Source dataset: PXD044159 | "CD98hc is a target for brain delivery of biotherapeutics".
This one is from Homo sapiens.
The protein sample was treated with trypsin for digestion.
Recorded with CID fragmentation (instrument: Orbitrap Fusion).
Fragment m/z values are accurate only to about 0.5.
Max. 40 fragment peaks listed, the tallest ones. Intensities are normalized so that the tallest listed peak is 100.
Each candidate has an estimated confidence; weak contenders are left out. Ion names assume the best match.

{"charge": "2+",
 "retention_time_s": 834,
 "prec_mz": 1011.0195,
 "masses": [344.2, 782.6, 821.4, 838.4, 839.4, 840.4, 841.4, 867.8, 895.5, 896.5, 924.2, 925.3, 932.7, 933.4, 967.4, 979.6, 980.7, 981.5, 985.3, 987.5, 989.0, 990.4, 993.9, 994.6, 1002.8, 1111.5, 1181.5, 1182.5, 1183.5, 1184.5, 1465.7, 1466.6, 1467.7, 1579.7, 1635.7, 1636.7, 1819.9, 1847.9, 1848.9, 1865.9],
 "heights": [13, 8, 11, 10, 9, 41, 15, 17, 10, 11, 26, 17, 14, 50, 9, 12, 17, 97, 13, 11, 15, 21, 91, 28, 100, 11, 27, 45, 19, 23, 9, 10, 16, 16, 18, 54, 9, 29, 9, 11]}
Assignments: {"parent-NH3 2+": 1002.8, "b6": 840.4, "y13": 1181.5, "b18 2+": 924.2, "y18": 1635.7, "b6 isotope": 841.4, "y8-NH3": 821.4, "y9": 895.5, "y8": 838.4, "b14": 1466.6, "b15 2+": 782.6}
Candidate peptides:
* (+229.16)-RGPNGEAGSAGP(+15.99)P(+15.99)GPP(+15.99)GLR (long shot)
* (+229.16)-RGPNGEAGSAGPP(+15.99)GP(+15.99)P(+15.99)GLR (long shot)
Observed mass: 2020.024 Da